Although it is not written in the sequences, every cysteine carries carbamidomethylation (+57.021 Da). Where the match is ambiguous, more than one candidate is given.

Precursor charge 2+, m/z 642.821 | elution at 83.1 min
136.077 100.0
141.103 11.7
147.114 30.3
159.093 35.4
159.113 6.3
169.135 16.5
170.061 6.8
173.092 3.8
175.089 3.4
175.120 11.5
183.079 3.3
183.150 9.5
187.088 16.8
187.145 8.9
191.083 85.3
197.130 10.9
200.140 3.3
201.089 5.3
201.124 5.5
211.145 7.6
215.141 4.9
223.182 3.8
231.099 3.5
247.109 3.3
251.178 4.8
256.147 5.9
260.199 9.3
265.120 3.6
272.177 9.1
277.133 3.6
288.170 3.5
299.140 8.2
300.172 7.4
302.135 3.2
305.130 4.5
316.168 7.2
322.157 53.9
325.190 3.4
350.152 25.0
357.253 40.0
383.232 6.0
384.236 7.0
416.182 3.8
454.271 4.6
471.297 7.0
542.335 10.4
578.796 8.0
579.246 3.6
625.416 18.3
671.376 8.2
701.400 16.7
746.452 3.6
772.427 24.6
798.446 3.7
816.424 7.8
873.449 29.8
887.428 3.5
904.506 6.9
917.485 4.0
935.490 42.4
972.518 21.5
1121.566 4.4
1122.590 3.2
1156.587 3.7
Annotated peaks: y1 +K = 147.114, y2 +L = 260.199, y3 +P = 357.253, y4 +N = 471.297, y5 +A = 542.335, y6 +E = 671.376, y7 +T = 772.427, y8 +Y = 935.490, y9 +W = 1121.566, b2 +YW = 350.152, y4-NH3 = 454.271, y8-H2O = 917.485, a2 = 322.157, int(EA-CO) = 173.092, int(EA-H2O) = 183.079, int(PL-CO) = 183.150, int(EA) = 201.089, int(PL) = 211.145, int(TE) = 231.099, int(YT-H2O) = 247.109, int(YT) = 265.120, int(TEA) = 302.135, int(NPL) = 325.190, int(TEAN) = 416.182, imm Y = 136.077, imm W = 159.093
Sequence: YWYTEANPLK (confidence 0.99)
Modified residues: none
Matched intensity: 53%
Bond coverage: 9 of 9
Neutral mass: 1283.627 Da
Order not fixed by the main ion series: none

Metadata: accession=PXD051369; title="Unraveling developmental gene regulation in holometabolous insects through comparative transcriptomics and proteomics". The sample material stems from Bombyx mori. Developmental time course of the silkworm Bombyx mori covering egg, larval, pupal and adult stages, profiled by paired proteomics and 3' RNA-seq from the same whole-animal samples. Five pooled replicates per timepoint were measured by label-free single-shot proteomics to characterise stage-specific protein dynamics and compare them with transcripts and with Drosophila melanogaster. Recorded for this sample: material: whole animal; time: egg, freshly laid (white); stage: egg. Peptides were produced with trypsin as the protease. Acquisition: HCD on Orbitrap Exploris 480.